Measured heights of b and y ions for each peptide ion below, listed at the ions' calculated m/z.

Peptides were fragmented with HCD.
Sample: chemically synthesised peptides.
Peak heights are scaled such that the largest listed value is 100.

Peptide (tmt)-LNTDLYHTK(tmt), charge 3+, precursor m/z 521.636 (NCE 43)
307.695 8 y3++
343.254 11 b1
376.276 28 y1
457.297 10 b2
477.323 59 y2
558.345 8 b3
614.382 16 y3
673.372 100 b4
777.446 4 y4
786.456 21 b5
949.519 6 b6

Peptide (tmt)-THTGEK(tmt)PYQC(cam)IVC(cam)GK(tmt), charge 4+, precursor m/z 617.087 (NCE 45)
234.642 11 b2++
285.166 9 b3++
297.168 8 y3++
313.677 9 b4++
331.218 26 b1
371.554 35 b6+++
376.276 57 y1
378.198 16 b5++
403.905 11 b7+++
433.297 83 y2
458.259 7 b8+++
468.277 31 b2
500.945 4 b9+++
556.827 90 b6++
569.324 5 b3
593.328 100 y3
605.353 7 b7++
626.346 8 b4
677.346 3 y9++
686.885 20 b8++
692.396 48 y4
712.376 2 y14+++
750.914 21 b9++
755.389 23 b5
805.480 6 y5

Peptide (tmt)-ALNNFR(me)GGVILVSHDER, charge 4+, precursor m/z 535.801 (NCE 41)
175.119 23 y1
278.627 22 y4++
301.207 11 b1
304.162 70 y2
322.143 10 y5++
371.678 1 y6++
414.291 4 b2
419.188 19 y3
480.285 4 b6++
500.276 2 y13+++
508.796 1 b7++
528.334 3 b3
537.306 25 b8++
556.247 14 y4
586.841 100 b9++
642.377 6 b4
643.279 43 y5
643.383 69 b10++
699.925 21 b11++
742.348 20 y6
749.459 4 b12++
789.446 3 b5
792.975 1 b13++
855.432 6 y7
1172.674 3 b9
1285.758 2 b10

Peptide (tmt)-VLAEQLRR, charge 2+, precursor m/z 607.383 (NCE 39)
175.119 100 y1
329.239 18 b1
331.220 1 y2
442.323 10 b2
513.360 12 b3
520.327 15 b7++
572.363 3 y4
642.402 16 b4
770.461 14 b5
772.442 3 y6
883.545 10 b6
885.526 8 y7
1039.646 17 b7

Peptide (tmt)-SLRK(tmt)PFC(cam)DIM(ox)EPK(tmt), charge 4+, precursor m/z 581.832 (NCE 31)
237.168 21 y2++
376.276 11 y1
473.328 74 y2
488.280 100 b8+++
525.974 16 b9+++
574.986 26 b10+++
602.371 16 y3
618.000 47 b11+++
731.916 16 b8++
749.406 11 y4
788.458 11 b9++
862.491 16 y5
926.497 5 b11++

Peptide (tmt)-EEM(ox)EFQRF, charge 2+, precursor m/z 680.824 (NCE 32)
166.086 18 y1
322.187 18 y2
359.213 64 b1
450.246 27 y3
488.255 64 b2
597.314 91 y4
598.284 64 b7++
635.291 36 b3
726.357 36 y5
764.333 100 b4
873.392 18 y6
911.402 45 b5
1002.435 18 y7
1039.460 18 b6

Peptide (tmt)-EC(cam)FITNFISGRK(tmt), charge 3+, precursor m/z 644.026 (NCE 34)
266.692 4 y2++
295.203 14 y3++
338.719 19 y4++
359.213 72 b1
376.276 89 y1
395.261 12 y5++
468.795 19 y6++
519.243 40 b2
525.817 21 y7++
576.340 35 y8++
589.398 9 y3
632.882 39 y9++
666.312 75 b3
676.430 33 y4
706.417 33 y10++
777.900 23 b11++
779.396 51 b4
786.432 100 y11++
789.514 14 y5
880.444 32 b5
936.583 5 y6
994.487 39 b6
1050.626 7 y7
1141.555 23 b7
1151.673 11 y8

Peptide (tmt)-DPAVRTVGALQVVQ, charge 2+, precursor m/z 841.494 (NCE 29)
147.076 30 y1
246.145 24 y2
345.197 100 b1
473.272 2 y4
484.790 2 b7++
513.287 4 b3
548.819 5 b9++
605.361 10 b10++
612.355 3 b4
669.399 96 y13++
718.925 70 b12++
768.457 49 b5
1096.631 1 b9
1209.715 3 b10
1337.774 16 b11
1436.842 2 b12

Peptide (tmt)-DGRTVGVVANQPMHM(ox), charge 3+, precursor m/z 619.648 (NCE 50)
166.053 23 y1
279.664 10 b3++
303.112 23 y2
330.187 6 b4++
345.197 25 b1
379.722 3 b5++
402.219 7 b2
408.232 44 b6++
434.153 2 y3
457.766 100 b7++
507.301 96 b8++
542.819 63 b9++
558.320 6 b3
599.841 82 b10++
663.870 11 b11++
758.436 4 b5
815.457 8 b6
914.526 17 b7
1013.594 9 b8
1084.631 6 b9
1198.674 11 b10

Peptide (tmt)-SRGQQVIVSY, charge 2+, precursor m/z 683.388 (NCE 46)
182.081 31 y1
269.113 16 y2
317.202 5 b1
393.725 100 b5++
443.259 37 b6++
473.303 7 b2
499.801 9 b7++
530.325 19 b3
658.383 27 b4
786.442 58 b5
885.510 25 b6
998.594 5 b7

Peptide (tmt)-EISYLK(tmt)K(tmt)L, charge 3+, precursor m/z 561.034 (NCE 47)
359.213 100 b1
423.812 4 y3++
472.297 30 b2
480.355 4 y4++
489.360 27 y2
559.329 39 b3
561.886 4 y5++
596.871 3 b6++
605.402 10 y6++
661.944 4 y7++
722.392 27 b4
835.476 17 b5
846.618 3 y3
959.702 3 y4
1122.765 1 y5

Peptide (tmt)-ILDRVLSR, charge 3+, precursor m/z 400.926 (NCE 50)
175.119 100 y1
262.151 38 y2
315.706 5 y5++
343.254 78 b1
364.237 12 b4++
375.235 32 y3
429.761 2 y7++
474.303 23 y4
571.365 31 b3